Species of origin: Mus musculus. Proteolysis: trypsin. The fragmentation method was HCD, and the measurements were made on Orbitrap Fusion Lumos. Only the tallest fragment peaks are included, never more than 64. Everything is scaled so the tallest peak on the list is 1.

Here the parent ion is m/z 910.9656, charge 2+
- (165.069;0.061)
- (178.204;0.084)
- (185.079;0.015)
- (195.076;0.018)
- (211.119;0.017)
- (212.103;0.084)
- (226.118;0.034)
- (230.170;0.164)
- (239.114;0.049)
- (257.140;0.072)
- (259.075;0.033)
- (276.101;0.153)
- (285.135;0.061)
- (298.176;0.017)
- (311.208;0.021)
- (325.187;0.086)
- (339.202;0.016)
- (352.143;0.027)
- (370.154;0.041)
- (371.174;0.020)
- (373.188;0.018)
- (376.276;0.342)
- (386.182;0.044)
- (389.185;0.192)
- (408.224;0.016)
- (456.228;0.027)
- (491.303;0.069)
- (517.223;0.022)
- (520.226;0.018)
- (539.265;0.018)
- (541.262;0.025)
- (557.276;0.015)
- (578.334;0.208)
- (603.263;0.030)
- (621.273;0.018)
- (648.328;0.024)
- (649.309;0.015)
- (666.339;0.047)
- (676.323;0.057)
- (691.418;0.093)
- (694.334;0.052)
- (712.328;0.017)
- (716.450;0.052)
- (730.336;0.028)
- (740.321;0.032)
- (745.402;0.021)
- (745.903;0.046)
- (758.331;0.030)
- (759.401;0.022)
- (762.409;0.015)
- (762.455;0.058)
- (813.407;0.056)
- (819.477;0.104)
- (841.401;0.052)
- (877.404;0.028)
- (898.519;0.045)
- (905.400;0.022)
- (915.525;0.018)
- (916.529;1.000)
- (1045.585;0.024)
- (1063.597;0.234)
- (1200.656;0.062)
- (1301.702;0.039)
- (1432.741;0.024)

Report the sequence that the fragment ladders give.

The precursor at m/z 910.9656 with charge 2+ has a neutral mass of 1819.917 Da.

The y ladder begins at 19.018 (water plus a proton) and is read from the C-terminus:
y1 376.276: +357.258 = K(+229.16)
y2 491.303: +115.027 = D
y3 578.334: +87.031 = S
y4 691.418: +113.084 = L/I
y5 762.455: +71.037 = A
y6 819.477: +57.022 = G
y7 916.529: +97.052 = P
y8 1063.597: +147.068 = F
y9 1200.656: +137.059 = H
y10 1301.702: +101.046 = T
y11 1432.741: +131.039 = M
Delta mass, final y ion to intact peptide (MH+): 388.18 = a stretch that the mass alone does not identify

The b series is read from the N-terminus and starts from a proton (1.007):
b2 276.101: +275.094 = perhaps M(+15.99) + Q (order unknown)
b3 389.185: +113.084 = L/I
b4 520.226: +131.041 = M
b5 621.273: +101.047 = T
b6 758.331: +137.058 = H
b7 905.400: +147.069 = F

From these steps alone: {275.094}LMTHFPGALSDK[TMT6plex]. Mass does not tell L from I, so L stands for either.

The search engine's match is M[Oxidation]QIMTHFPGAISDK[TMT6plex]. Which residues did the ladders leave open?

Gap 275.094 -> M[Oxidation]Q (275.094)
The whole peptide comes to 1819.916 Da, against 1819.917 measured.

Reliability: very strong
Matched peaks: 376.28 = y1+, 491.30 = y2+, 578.33 = y3+, 691.42 = y4+, 762.46 = y5+, 819.48 = y6+, 916.53 = y7+, 1063.60 = y8+, 1200.66 = y9+, 1301.70 = y10+, 1432.74 = y11+, 276.10 = b2+, 389.19 = b3+, 520.23 = b4+, 621.27 = b5+, 758.33 = b6+, 905.40 = b7+, 898.52 = y7-H2O+, 1045.59 = y8-H2O+, 212.10 = b2-CH4SO+, 259.08 = b2-NH3+, 325.19 = b3-CH4SO+, 371.17 = b3-H2O+, 456.23 = b4-CH4SO+, 557.28 = b5-CH4SO+, 603.26 = b5-H2O+, 694.33 = b6-CH4SO+, 740.32 = b6-H2O+, 841.40 = b7-CH4SO+, 730.34 = a6+, 877.40 = a7+, 211.12 = internal TH-CO, 226.12 = internal PGA, 239.11 = internal TH, 257.14 = internal HF-CO, 285.14 = internal HF, 339.20 = internal PGAI, 352.14 = internal MTH-H2O, 370.15 = internal MTH, 373.19 = internal QIM, 386.18 = internal THF, 517.22 = internal MTHF, 541.26 = internal PGAISD, 230.17 = intact tag